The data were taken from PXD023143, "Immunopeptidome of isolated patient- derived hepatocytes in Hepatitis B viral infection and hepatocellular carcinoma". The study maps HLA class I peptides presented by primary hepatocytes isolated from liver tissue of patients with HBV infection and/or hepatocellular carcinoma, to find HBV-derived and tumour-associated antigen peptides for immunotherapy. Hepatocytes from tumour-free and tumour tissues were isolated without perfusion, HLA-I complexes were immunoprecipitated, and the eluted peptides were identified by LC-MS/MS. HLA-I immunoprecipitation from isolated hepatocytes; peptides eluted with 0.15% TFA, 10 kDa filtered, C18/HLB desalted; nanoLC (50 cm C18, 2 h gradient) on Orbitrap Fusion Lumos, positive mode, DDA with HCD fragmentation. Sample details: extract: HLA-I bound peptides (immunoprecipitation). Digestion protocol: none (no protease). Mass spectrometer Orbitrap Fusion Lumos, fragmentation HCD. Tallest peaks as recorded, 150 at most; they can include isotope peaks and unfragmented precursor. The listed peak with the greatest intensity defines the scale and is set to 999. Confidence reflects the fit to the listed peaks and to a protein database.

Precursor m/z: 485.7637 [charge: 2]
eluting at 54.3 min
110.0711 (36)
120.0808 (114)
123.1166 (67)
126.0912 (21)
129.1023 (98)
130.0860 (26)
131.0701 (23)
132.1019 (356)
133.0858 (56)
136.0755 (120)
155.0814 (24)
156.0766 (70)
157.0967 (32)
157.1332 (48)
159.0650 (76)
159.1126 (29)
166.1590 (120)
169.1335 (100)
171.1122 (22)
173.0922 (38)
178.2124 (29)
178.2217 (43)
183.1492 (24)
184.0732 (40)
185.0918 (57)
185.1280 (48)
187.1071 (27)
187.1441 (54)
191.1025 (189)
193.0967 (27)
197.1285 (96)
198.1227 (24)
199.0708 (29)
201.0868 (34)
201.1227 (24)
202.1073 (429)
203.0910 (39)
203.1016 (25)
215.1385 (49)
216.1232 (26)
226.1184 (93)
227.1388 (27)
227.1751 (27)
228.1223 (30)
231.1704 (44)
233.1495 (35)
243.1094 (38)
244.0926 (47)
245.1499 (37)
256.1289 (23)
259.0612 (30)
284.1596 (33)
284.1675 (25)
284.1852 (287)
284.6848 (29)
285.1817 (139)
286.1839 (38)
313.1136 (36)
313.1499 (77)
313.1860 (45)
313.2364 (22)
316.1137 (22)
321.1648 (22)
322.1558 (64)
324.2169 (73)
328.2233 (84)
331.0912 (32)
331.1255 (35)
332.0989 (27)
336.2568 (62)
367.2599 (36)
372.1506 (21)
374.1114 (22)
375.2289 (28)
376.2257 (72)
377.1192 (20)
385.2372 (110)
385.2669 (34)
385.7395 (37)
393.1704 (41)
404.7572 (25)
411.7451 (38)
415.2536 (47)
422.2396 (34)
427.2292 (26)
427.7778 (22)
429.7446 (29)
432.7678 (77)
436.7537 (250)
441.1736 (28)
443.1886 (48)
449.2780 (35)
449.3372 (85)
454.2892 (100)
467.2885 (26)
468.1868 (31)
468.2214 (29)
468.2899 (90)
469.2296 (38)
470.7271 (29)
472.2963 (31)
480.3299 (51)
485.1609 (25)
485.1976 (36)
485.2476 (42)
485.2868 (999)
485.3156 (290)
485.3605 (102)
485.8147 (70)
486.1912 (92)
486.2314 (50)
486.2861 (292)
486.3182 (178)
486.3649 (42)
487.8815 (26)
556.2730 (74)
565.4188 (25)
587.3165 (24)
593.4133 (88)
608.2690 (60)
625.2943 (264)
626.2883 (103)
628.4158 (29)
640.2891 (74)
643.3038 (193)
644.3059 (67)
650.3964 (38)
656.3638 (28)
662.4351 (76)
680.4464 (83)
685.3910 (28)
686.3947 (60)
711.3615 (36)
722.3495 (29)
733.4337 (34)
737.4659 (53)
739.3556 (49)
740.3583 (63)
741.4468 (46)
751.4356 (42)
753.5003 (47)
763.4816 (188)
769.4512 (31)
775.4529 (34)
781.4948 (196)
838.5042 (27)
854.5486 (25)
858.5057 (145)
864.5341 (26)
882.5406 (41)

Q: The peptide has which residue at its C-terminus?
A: Leucine or isoleucine, written L/I.

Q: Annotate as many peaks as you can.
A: y1 = 132.10, b6-H2O = 625.29, b6 = 643.30, y3 = 328.22, b5 = 556.27, b6+i = 644.31, b7 = 740.36, b2 = 185.13, a2 = 157.13, y4 = 415.25, b3 = 313.19, y2 = 231.17, b7-H2O = 722.35, b4 = 427.23

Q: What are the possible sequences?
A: IAQNESPVL (firm)

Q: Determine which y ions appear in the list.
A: y1, y2, y3 and y4.

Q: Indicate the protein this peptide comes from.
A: Serine/threonine-protein kinase TAO2 (TAOK2, Q9UL54), residues 237 to 245.

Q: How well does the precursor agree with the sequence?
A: The m/z calculates to 485.7638, so the error is -0.3 ppm.